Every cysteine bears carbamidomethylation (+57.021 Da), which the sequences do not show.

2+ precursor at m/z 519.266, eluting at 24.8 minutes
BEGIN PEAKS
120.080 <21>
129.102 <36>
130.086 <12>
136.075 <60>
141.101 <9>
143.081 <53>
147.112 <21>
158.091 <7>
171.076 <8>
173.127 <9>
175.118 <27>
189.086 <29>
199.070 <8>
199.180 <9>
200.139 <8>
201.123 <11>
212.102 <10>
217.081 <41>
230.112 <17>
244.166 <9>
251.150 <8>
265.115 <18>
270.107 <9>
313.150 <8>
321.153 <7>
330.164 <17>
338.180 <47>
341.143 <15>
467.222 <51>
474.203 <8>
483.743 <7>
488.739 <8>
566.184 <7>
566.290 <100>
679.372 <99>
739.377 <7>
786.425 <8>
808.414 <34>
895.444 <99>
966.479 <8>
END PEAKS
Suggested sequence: AASELVEYR (99%)
Modifications: none | Elemental formula: C45H72N12O16 | Monoisotopic mass: 1036.5189 Da | Matched intensity: 76% | Bonds covered: 8 of 8 | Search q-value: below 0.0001 | Measured neutral mass: 1036.517 Da
Fragment assignments:
136.075,imm Y
143.081,b2
158.091,y1-NH3
175.118,y1
189.086,int(SE-CO)
199.070,int(SE-H2O)
212.102,b3-H2O
217.081,int(SE)
230.112,b3
321.153,y2-NH3
330.164,int(SEL)
338.180,y2
341.143,b4-H2O
467.222,y3
483.743,y8 2+
566.290,y4
679.372,y5
808.414,y6
895.444,y7
966.479,y8

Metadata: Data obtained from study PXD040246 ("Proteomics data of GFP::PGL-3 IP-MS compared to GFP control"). The sample was prepared from Caenorhabditis elegans. The sample: material: embryos; treatment: heat stress (26 °C); extract: GFP-Trap immunoprecipitation. Digest: trypsin. Acquisition details: instrument Orbitrap Exploris 480, fragmentation HCD.